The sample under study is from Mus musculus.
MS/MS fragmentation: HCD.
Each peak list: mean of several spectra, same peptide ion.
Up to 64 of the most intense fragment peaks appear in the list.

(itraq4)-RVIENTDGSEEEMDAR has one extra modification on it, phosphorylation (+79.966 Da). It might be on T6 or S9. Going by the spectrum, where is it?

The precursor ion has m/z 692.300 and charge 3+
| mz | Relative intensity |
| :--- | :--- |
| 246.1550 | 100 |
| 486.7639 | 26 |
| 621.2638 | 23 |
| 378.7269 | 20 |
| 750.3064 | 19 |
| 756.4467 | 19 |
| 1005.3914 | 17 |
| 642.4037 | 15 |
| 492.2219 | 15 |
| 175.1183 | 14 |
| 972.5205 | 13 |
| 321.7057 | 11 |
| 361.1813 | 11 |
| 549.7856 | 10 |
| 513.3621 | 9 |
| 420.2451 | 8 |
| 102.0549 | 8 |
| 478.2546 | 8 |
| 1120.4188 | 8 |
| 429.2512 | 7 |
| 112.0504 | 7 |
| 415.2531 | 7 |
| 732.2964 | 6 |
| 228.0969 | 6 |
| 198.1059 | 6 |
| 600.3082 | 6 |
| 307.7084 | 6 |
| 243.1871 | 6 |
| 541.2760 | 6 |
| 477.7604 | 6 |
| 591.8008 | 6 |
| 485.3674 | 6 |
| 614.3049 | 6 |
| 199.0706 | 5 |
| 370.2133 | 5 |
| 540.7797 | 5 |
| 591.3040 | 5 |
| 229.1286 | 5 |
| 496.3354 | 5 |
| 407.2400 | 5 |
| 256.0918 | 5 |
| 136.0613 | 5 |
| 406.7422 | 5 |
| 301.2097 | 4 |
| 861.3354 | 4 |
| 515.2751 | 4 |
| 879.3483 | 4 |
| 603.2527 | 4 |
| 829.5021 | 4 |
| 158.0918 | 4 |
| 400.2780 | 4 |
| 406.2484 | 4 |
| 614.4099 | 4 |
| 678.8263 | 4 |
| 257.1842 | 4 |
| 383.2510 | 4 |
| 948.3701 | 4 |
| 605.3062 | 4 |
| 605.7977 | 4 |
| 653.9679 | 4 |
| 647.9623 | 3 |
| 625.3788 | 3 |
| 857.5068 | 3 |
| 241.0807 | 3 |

The site is S9, that is, (itraq4)-RVIENTDGS(ph)EEEMDAR. On the basis of b6++ at 429.2512, b7++ at 486.7639 and b7 at 972.5205, the site that fits is S9, not T6.

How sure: secure
Marked peaks: 102.0549 [imm. E], 158.0918 [y1-NH3], 175.1183 [y1], 229.1286 [y2-NH3], 246.1550 [y2], 257.1842 [b3++], 301.2097 [b1], 321.7057 [b4++], 361.1813 [y3], 370.2133 [b5-NH3++], 378.7269 [b5++], 383.2510 [b2-NH3], 400.2780 [b2], 420.2451 [b6-H2O++], 429.2512 [b6++], 477.7604 [b7-H2O++], 478.2546 [b7-NH3++], 485.3674 [a3], 486.7639 [b7++], 492.2219 [y4], 496.3354 [b3-NH3], 513.3621 [b3], 515.2751 [b8++], 549.7856 [b9-H3PO4++], 603.2527 [y5-H2O], 614.3049 [b10-H3PO4++], 614.4099 [a4], 621.2638 [y5], 625.3788 [b4-NH3], 642.4037 [b4], 678.8263 [b11-H3PO4++], 732.2964 [y6-H2O], 750.3064 [y6], 756.4467 [b5], 861.3354 [y7-H2O], 879.3483 [y7], 948.3701 [y8-H3PO4], 972.5205 [b7], 1005.3914 [y9-H3PO4], 1120.4188 [y10-H3PO4]